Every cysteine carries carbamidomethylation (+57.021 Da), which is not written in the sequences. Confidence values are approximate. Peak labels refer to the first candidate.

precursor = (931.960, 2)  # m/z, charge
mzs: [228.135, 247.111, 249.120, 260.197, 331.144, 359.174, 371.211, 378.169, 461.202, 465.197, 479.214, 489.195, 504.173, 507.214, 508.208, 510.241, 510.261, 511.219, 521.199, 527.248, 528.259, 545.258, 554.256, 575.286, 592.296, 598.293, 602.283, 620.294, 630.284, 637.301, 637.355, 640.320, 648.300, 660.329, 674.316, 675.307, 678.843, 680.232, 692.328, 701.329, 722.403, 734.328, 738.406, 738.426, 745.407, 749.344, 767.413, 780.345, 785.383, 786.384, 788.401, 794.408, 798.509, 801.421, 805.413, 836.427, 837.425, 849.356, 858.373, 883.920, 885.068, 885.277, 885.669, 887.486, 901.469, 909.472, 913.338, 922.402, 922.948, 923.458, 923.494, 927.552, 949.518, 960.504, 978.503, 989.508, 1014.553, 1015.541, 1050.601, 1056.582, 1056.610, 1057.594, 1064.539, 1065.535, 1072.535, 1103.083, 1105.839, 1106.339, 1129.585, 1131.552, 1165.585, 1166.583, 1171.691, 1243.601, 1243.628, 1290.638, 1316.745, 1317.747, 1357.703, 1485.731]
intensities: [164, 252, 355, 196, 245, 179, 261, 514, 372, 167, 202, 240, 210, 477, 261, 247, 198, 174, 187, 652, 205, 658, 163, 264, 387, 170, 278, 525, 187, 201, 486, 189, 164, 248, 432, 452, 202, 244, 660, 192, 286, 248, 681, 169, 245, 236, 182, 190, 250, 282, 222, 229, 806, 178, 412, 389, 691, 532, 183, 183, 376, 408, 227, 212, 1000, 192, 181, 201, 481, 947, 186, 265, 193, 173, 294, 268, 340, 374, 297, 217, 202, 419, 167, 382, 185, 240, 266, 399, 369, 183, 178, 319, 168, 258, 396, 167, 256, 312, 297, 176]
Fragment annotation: none
Leading candidate: none found
Measured neutral mass: 1861.905 Da

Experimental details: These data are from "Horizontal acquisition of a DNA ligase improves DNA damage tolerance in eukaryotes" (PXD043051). The sample derives from Adineta vaga. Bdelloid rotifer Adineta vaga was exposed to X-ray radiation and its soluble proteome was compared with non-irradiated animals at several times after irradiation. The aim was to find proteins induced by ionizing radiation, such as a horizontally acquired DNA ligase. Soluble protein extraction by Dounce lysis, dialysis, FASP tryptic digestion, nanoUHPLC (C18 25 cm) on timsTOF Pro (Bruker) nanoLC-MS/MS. Sample details: material: whole animal soluble protein extract. Digestion was done with trypsin. Instrument for these spectra: timsTOF Pro.